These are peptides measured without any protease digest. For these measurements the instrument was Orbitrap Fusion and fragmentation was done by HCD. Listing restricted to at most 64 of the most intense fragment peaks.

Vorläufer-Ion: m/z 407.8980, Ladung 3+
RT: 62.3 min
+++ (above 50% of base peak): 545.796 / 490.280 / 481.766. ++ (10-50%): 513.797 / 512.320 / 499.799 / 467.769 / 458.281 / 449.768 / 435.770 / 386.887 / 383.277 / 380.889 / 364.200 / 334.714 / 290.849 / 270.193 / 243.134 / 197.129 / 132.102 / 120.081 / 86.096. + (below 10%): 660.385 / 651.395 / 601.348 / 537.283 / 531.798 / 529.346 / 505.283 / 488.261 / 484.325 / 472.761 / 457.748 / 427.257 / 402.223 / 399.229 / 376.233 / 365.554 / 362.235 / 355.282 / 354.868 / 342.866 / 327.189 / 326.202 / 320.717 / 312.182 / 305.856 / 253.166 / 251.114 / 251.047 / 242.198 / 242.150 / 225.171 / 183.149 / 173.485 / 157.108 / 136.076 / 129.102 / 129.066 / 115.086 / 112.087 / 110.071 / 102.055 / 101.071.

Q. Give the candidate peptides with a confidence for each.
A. RLLERM(ox)FQL (high)

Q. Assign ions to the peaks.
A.
- 86.096: immonium L/I
- 101.071: immonium Q
- 102.055: immonium E
- 112.087: immonium R-NH3
- 120.081: immonium F
- 132.102: y1
- 242.150: y2-H2O
- 242.198: a2
- 243.134: y2-NH3
- 253.166: b2-NH3
- 270.193: b2
- 326.202: b5-NH3 2+
- 334.714: b5 2+
- 355.282: a3
- 383.277: b3
- 399.229: b6-H2O 2+
- 402.223: parent-NH3 3+
- 472.761: b7-H2O 2+
- 481.766: b7 2+
- 484.325: a4
- 512.320: b4
- 537.283: b8-NH3 2+
- 545.796: b8 2+
- 651.395: b5-NH3

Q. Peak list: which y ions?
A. y1.

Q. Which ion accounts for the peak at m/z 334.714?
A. The peak at m/z 334.714 belongs to b5 2+, i.e. the first 5 residues (RLLER), charge 2+.

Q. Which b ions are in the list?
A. b2, b3, b4, b5, b7 and b8.

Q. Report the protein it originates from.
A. Glypican-6 (GPC6, Q9Y625), residues 167 to 175.